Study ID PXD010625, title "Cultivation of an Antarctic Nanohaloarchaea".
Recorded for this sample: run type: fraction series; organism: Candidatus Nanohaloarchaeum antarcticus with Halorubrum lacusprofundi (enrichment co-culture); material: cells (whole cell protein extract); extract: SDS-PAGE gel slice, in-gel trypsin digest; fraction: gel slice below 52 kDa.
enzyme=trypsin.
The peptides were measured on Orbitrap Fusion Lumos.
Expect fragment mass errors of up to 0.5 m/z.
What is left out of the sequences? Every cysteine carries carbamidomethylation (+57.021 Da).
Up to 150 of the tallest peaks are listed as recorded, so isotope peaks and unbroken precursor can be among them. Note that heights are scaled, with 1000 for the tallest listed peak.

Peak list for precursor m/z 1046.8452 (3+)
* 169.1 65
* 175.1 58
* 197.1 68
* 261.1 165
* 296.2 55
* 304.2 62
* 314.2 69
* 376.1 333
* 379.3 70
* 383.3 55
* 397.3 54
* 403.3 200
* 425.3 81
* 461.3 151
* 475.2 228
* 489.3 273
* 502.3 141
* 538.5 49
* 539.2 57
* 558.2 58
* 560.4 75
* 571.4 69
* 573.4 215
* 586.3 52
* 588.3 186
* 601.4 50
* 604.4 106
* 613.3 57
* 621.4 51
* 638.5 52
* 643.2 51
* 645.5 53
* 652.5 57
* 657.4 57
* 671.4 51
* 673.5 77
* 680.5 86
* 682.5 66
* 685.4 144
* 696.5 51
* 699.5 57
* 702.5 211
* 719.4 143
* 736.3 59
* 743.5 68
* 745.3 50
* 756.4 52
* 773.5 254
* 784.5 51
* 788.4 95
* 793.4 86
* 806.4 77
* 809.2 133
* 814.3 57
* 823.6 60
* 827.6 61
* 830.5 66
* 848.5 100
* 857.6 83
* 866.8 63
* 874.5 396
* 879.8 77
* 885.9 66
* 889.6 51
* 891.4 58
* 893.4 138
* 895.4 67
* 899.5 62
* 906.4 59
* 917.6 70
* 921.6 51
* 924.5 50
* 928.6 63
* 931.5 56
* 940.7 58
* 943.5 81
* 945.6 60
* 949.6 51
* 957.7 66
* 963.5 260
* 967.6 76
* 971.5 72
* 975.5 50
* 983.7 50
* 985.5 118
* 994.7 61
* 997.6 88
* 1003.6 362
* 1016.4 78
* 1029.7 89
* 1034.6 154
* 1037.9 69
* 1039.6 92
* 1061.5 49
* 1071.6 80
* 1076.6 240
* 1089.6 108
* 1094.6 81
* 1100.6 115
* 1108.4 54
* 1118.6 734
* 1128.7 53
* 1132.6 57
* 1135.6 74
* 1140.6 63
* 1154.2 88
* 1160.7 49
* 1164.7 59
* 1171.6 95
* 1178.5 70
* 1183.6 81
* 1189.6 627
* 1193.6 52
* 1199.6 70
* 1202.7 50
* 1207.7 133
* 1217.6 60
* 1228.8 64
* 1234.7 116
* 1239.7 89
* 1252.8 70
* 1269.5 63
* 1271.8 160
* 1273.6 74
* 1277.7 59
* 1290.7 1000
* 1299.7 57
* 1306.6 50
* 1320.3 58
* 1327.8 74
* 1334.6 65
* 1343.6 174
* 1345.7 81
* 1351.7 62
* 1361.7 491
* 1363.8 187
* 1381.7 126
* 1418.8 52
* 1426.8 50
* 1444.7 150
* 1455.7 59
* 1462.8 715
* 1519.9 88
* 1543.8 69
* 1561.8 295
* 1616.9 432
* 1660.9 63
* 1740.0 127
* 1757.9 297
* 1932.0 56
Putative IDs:
* M[+15.9949]LDIPVYDIMSSPVVTATADETAEAVVER - 99%
Modified residues: oxidation on M1 | Elemental formula: C135H220N32O49S2 | Share of listed intensity explained: 53% | Order not fixed by the main ion series: M1-L2
Peak assignments: 1290.7 y12; 1118.6 y10; 1462.8 y14; 1189.6 y11; 1361.7 y13; 874.5 y8; 1003.6 y9; 376.1 b3; 1757.9 y17; 1561.8 y15; 489.3 b4; 963.5 b8; 773.5 y7; 1076.6 b9; 573.4 y5; 702.5 y6; 403.3 y3; 1363.8 b12-H2O; 1343.6 y13-H2O; 261.1 b2; 1444.7 y14-H2O; 685.4 b6; 502.3 y4; 1207.7 b10; 1381.7 b12; 985.5 y9-H2O; 1100.6 y10-H2O; 604.4 b10(2+); 848.5 b7; 1171.6 y11-H2O; 857.6 y8-NH3; 1183.6 b22(2+); 1273.6 y12-NH3; 1543.8 y15-H2O; 1660.9 y16; 304.2 y2; 945.6 b8-H2O; 175.1 y1; 586.3 b5; 889.6 b16(2+); 975.5 b18(2+)